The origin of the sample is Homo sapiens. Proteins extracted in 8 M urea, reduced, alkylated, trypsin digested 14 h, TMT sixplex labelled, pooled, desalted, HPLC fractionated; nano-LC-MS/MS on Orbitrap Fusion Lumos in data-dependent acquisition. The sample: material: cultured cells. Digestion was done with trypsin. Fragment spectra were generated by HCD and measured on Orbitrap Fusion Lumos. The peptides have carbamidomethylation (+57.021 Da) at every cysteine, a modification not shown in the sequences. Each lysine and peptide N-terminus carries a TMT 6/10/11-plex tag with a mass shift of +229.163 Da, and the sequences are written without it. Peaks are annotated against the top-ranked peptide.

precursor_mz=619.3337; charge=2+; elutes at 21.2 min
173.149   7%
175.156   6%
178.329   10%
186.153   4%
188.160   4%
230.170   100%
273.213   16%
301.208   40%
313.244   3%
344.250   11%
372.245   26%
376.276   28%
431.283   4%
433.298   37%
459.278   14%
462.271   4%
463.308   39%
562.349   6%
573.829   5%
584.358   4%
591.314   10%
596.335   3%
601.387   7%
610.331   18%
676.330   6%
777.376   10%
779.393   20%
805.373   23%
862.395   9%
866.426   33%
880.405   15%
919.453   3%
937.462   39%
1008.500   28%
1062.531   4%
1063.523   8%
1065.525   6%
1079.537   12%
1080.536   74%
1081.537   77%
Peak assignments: 376.276 y(1), 433.298 y(2), 779.393 y(5), 866.426 y(6), 937.462 y(7), 301.208 b(1), 372.245 b(2), 459.278 b(3), 676.330 b(5), 805.373 b(6), 862.395 b(7), 919.453 y(7)-H2O, 273.213 a(1), 344.250 a(2), 431.283 a(3), 777.376 a(6), 610.331 parent-H2O²⁺, 230.170 cleaved tag
Peptide call: AASCGEGK (almost certain)
PTMs: only the fixed ones
Chemical formula: C45[13C]8H90N12[15N]2O17S
Cleavages seen: 6 of 7
From protein: Anamorsin (CIAPIN1, Q6FI81)
Residues: 234-241
Neutral mass: 1236.653 Da
Order taken from the database: C4-G5